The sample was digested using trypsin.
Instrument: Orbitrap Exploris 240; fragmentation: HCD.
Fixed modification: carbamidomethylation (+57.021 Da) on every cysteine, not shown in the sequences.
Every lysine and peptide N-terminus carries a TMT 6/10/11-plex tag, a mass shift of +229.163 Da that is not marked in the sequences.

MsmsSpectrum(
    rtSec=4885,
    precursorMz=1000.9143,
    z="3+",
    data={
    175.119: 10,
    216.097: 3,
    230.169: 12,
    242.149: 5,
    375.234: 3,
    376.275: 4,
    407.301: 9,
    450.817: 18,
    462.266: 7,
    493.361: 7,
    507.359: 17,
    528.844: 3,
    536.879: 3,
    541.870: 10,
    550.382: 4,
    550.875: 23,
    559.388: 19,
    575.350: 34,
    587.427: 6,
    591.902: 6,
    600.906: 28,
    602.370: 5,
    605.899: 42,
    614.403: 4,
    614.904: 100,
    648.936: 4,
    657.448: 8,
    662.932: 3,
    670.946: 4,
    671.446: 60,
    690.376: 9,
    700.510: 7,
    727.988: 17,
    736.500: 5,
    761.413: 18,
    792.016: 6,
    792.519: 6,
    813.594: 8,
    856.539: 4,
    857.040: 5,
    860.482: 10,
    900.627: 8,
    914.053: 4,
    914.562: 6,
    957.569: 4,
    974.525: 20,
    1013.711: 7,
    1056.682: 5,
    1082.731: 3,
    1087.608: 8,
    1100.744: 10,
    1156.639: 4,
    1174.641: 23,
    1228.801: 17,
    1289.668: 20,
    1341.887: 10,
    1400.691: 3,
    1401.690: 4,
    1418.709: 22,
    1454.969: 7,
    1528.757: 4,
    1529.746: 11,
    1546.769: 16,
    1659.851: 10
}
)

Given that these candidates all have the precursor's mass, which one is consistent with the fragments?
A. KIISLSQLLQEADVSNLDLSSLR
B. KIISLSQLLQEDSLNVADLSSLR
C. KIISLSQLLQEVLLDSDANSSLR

Option: B; peptide: KIISLSQLLQEDSLNVADLSSLR.

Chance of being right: 99%
Ion assignments: y1 at 175.119 | internal SQ at 216.097 | cleaved tag at 230.169 | internal QL at 242.149 | y3 at 375.234 | b3++ at 407.301 | b4++ at 450.817 | y4 at 462.266 | b5++ at 507.359 | b6-H2O++ at 541.870 | b6++ at 550.875 | y5 at 575.350 | b1 at 587.427 | b7-H2O++ at 605.899 | b7++ at 614.904 | b8-NH3++ at 662.932 | b8++ at 671.446 | y6 at 690.376 | b2 at 700.510 | b9++ at 727.988 | y7 at 761.413 | b10++ at 792.016 | b10++ M+1 at 792.519 | b3 at 813.594 | b11++ at 856.539 | b11++ M+1 at 857.040 | y8 at 860.482 | b4 at 900.627 | b12++ at 914.053 | b12++ M+1 at 914.562 | b13++ at 957.569 | y9 at 974.525 | b5 at 1013.711 | b6-H2O at 1082.731 | y10 at 1087.608 | b6 at 1100.744 | y11-H2O at 1156.639 | y11 at 1174.641 | b7 at 1228.801 | y12 at 1289.668 | b8 at 1341.887 | y13-H2O at 1400.691 | y13-NH3 at 1401.690 | y13 at 1418.709 | b9 at 1454.969 | y14-H2O at 1528.757 | y14-NH3 at 1529.746 | y14 at 1546.769 | y15 at 1659.851